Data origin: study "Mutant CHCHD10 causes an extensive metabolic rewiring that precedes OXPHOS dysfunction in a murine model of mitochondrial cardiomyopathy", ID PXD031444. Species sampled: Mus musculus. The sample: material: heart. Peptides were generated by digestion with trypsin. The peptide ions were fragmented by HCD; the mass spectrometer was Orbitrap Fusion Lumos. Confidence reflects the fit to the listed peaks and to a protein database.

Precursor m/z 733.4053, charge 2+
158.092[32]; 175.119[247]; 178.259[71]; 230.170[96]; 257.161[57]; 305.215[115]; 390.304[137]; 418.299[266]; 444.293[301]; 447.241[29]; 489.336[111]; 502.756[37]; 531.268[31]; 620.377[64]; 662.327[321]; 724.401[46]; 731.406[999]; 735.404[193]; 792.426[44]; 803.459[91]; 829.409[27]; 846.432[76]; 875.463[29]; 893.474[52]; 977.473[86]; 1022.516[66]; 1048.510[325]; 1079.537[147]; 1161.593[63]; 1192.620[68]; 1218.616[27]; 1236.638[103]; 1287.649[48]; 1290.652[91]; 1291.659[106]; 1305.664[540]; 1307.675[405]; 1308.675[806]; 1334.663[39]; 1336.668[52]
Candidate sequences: {"(tmtpro)-IAMDGTEGLVR": "confident, 99%"}
PTMs: a TMTpro tag on the N-terminus
Matched intensity: 54%
Bond coverage: 10 of 10
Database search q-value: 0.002
Taxon: Mus musculus
Measured neutral mass: 1464.796 Da
Peptide ends: one end was not made by the enzyme
Fragment assignments: y1-NH3+ = 158.09, y1+ = 175.12, y2-NH3+ = 257.16, cleaved tag = 305.22, a1+ = 390.30, b1+ = 418.30, y4+ = 444.29, b2+ = 489.34, b3+ = 620.38, precursor-H2O++ = 724.40, y7+ = 731.41, b4+ = 735.40, b5+ = 792.43, y8-NH3+ = 829.41, y8+ = 846.43, b6-H2O+ = 875.46, b6+ = 893.47, y9+ = 977.47, b7+ = 1022.52, y10+ = 1048.51, b8+ = 1079.54, b9+ = 1192.62